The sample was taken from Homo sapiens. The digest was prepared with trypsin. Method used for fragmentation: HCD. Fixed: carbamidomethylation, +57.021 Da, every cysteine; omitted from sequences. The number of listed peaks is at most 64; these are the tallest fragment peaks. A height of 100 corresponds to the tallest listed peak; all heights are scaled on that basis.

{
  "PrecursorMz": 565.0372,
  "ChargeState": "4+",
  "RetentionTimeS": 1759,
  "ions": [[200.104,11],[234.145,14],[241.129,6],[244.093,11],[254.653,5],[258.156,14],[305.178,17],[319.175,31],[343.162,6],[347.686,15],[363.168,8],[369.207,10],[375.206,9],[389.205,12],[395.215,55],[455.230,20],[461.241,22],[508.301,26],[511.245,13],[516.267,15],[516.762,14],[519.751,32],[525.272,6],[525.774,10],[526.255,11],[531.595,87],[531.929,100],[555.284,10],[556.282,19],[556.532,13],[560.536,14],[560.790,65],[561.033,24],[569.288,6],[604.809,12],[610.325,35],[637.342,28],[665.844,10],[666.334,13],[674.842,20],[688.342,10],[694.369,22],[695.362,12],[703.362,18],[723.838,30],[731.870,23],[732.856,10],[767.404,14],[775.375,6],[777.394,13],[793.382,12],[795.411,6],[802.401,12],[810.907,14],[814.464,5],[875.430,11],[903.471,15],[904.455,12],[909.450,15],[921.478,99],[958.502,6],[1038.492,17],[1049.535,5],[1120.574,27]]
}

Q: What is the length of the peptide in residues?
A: It has 20 residues.

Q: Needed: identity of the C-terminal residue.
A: Lysine, K.

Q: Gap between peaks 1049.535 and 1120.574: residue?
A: Taking the difference yields 71.039, in agreement with alanine (A), residue mass 71.037.

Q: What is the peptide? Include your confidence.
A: {"TRHLEGTNEVAQPSREFASK": "high"}

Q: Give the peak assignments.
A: y2 234.145, y3 305.178, y8 921.478, y8++ 461.241, y9 1049.535, y9++ 525.272, y10 1120.574, y10++ 560.790, y11++ 610.325, y12++ 674.842, y13++ 731.870, y15++ 810.907, y16++ 875.430, b2 258.156, b3 395.215, b4 508.301, b4++ 254.653, b5 637.342, b5++ 319.175, b6 694.369, b6++ 347.686, b7 795.411, b8 909.450, b8++ 455.230, b9 1038.492, b9++ 519.751, b10++ 569.288, b11++ 604.809, y8-H2O 903.471, y8-NH3 904.455, y9-H2O++ 516.267, y9-NH3++ 516.762, y12-H2O++ 665.844, y12-NH3++ 666.334, y15-NH3++ 802.401, b2-NH3 241.129, b7-H2O 777.394, b7-H2O++ 389.205, b9-NH3++ 511.245, p-H2O++++ 560.536, internal-AQ 200.104, internal-NE 244.093, internal-NEV 343.162, internal-PSREFA 688.342

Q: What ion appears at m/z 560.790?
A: m/z: 560.790 | Ion: y10++ | Description: the last 10 residues (AQPSREFASK), charge 2+

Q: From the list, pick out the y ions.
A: y2, y3, y8, y9, y10, y11, y12, y13, y15 and y16.

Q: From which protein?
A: E3 ubiquitin-protein ligase Topors (TOPORS, Q9NS56), residues 800 to 819.